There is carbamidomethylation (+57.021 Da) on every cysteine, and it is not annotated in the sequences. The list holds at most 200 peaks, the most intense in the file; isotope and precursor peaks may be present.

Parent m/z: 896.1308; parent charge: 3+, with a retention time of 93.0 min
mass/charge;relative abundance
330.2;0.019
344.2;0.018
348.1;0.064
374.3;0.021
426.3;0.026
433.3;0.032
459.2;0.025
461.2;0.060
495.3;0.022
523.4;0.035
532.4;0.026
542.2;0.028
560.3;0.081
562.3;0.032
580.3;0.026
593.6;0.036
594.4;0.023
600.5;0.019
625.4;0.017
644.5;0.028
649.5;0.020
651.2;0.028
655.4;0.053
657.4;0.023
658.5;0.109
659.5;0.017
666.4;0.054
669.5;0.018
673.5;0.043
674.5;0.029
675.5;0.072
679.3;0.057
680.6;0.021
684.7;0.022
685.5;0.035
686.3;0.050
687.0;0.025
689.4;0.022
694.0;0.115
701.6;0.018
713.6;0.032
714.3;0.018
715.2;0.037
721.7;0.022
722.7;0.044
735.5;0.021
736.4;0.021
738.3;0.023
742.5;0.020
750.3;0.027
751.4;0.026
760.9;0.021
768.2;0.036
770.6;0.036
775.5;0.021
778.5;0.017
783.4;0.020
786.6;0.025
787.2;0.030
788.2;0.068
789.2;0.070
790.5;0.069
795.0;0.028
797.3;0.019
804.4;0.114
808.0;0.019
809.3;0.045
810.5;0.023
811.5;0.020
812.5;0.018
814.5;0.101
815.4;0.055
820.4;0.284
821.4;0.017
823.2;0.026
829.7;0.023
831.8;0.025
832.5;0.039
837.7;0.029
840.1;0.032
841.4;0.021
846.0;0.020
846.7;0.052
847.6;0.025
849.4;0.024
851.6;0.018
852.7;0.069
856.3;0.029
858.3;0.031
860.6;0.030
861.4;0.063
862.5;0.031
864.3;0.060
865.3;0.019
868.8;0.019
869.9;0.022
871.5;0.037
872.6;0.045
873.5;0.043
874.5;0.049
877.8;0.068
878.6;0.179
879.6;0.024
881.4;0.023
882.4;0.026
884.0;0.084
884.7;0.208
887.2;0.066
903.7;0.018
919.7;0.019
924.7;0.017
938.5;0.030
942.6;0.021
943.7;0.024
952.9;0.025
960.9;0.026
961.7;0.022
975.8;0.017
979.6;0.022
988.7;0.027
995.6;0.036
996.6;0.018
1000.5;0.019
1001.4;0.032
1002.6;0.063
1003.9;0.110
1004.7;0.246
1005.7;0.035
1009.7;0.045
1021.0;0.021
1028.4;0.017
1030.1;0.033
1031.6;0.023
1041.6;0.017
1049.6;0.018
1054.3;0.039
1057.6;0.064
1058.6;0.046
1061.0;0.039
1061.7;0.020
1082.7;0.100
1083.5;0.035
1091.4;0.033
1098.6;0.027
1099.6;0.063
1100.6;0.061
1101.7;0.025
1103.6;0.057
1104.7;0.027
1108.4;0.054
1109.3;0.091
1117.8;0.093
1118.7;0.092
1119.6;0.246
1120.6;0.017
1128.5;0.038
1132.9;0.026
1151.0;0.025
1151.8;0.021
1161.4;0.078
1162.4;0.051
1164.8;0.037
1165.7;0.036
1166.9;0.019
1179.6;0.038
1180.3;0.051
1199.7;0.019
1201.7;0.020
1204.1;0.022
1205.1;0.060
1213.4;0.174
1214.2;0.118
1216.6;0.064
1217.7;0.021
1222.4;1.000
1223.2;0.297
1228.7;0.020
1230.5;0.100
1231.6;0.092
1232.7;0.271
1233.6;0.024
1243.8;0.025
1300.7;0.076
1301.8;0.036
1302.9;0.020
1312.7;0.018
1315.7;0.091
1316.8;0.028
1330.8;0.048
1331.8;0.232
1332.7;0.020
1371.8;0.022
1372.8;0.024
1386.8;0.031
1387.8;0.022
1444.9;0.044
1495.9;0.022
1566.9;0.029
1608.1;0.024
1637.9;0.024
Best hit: NLTGHGVGLSLHEAPAHVLNYFDPK - very strong, 99%
Mods: none
Calculated monoisotopic mass: 2685.3663 Da
Precursor error: +1.6 ppm
Explained intensity: 24%
Organism: Staphylococcus aureus
Assigned peaks: 523.4 b5, 580.3 b6, 658.5 b13^2, 679.3 b7, 694.0 b14^2, 736.4 b8, 783.4 y6, 820.4 y23^3, 849.4 b9, 1004.7 y18^2, 1082.7 y20^2, 1222.4 b23^2, 1230.5 y23^2, 1300.7 y11, 1301.8 y11+i, 1315.7 b13, 1316.8 b13+i, 1371.8 y12, 1386.8 b14, 1387.8 b14+i, 1637.9 y14

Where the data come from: Sample source (organism): Staphylococcus aureus subsp. aureus str. Newman. The digestion used trypsin. Precursor fragmentation: CID. MS2 resolution: low (0.5 m/z tolerance).